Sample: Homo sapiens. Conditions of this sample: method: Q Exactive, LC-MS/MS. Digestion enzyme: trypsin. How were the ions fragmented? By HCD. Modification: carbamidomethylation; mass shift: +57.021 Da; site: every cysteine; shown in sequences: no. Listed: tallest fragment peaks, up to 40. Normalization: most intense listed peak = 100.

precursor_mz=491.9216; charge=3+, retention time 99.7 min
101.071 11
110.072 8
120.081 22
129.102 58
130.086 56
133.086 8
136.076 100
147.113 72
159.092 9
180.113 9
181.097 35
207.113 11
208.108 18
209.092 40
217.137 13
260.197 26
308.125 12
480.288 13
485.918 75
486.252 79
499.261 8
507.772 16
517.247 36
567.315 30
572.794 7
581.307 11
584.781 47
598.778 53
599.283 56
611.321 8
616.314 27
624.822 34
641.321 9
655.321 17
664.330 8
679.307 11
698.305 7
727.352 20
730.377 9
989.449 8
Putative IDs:
1) QPSFRQYSGYLK, 99%
PTMs: none
Chemical formula: C68H100N18O19
Intensity explained: 79%
Cleavages seen: 7 of 11
Source protein: Lysosomal protective protein (CTSA, P10619)
Protein's organism: Homo sapiens
Neutral mass: 1472.743 Da
What each peak is: {"136.076": "imm. Y", "486.252": "precursor-H2O 3+ isotope", "485.918": "precursor-H2O 3+", "147.113": "y1", "129.102": "y1-H2O", "599.283": "b10-H2O 2+ isotope", "130.086": "y1-NH3", "598.778": "b10-H2O 2+", "209.092": "b2-NH3", "517.247": "b9-H2O 2+", "624.822": "y10 2+", "567.315": "y5", "260.197": "y2", "120.081": "imm. F", "727.352": "b6-NH3", "208.108": "b2-H2O", "655.321": "b11-H2O 2+", "507.772": "y8 2+", "308.125": "internal YSG", "101.071": "a1", "581.307": "y9 2+", "730.377": "y6", "664.330": "b11 2+", "499.261": "y8-NH3 2+", "572.794": "y9-NH3 2+"}